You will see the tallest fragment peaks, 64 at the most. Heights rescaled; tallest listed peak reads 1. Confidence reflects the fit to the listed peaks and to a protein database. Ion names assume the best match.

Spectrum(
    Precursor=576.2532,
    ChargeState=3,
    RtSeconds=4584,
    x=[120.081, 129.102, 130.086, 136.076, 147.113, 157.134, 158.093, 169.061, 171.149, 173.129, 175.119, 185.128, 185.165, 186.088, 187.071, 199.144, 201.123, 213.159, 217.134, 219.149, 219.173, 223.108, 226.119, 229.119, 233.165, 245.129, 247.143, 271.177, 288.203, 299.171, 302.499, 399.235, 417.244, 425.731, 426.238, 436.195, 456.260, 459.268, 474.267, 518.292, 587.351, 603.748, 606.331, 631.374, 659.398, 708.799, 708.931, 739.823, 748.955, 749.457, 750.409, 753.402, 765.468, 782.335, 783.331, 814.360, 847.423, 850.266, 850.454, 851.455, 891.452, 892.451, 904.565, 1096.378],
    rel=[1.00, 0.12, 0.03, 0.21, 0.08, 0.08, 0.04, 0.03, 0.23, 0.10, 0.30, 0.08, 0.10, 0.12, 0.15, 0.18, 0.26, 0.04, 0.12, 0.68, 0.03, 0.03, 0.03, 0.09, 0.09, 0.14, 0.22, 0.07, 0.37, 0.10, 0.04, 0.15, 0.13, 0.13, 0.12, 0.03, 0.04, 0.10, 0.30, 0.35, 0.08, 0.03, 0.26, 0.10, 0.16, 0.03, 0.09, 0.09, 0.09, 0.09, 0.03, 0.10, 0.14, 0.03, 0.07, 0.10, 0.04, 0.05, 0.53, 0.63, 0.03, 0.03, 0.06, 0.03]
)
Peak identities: y1 (175.12); y2 (288.20); y3 (417.24); y4 (518.29); y5 (631.37); b2 (247.14); b8 (1096.38); y1-NH3 (158.09); y2-NH3 (271.18); y3-H2O (399.24); y7-NH3 (891.45); a2 (219.15); immonium F (120.08); immonium Y (136.08); y7-NH3 isotope (892.45)
Interpretation: VFLDC[Carbamidomethyl]C[Carbamidomethyl]NYITELR + an aluminium ion in place of three protons (+23.958 Da) (site open)
ID confidence: probable, 90%
Next best: none found
Protein: Complement C3 (C3, P01024); Position in protein: 723-735; Protein's organism: Homo sapiens

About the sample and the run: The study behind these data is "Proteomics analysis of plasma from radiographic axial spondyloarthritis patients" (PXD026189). Source species: Homo sapiens. The sample: material: depleted plasma; treatment: adalimumab; clinical group: axial spondyloarthritis, non-responder. Protease: trypsin. Instrument | Q Exactive HF.